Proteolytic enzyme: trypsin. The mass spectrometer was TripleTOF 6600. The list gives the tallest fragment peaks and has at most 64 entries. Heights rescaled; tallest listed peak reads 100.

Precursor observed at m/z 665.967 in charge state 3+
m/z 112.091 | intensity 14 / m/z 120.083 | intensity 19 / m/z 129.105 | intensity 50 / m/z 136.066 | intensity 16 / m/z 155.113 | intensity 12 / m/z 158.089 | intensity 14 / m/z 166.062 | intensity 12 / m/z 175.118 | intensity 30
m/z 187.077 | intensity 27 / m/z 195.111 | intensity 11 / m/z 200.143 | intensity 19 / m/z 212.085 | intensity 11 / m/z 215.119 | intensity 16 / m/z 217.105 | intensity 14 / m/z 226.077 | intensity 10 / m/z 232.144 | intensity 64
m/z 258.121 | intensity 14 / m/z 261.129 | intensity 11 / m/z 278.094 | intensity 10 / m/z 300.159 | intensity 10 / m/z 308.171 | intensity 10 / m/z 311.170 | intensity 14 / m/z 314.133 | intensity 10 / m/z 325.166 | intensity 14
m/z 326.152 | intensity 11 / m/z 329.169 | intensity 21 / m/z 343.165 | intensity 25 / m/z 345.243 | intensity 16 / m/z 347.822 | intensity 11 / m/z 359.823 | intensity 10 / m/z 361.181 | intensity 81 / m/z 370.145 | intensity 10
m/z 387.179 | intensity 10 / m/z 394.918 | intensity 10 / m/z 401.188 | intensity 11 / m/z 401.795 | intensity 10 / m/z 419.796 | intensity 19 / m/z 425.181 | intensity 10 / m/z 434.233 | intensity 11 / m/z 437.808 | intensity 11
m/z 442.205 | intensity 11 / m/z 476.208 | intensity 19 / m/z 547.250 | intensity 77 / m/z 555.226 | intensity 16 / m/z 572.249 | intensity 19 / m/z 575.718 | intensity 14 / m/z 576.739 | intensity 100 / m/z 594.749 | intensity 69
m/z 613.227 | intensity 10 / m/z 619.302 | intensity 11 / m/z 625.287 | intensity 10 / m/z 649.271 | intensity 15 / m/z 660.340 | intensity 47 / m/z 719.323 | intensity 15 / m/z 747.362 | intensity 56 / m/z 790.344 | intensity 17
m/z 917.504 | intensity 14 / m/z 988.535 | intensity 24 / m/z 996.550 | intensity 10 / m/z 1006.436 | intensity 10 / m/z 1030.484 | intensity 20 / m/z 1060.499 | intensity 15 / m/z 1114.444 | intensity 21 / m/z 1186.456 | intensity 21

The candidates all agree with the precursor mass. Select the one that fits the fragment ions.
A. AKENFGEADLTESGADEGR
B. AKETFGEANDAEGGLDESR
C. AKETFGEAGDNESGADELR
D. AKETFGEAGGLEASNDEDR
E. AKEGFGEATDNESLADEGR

The answer is E.

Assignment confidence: confident
Labelled peaks:
  120.083 immonium F
  175.118 y1
  200.143 b2
  232.144 y2
  311.170 b3-H2O
  361.181 y3
  387.179 b8-NH3 2+
  476.208 y4
  547.250 y5
  594.749 y11-H2O 2+
  660.340 y6
  719.323 b7
  747.362 y7
  1006.436 b10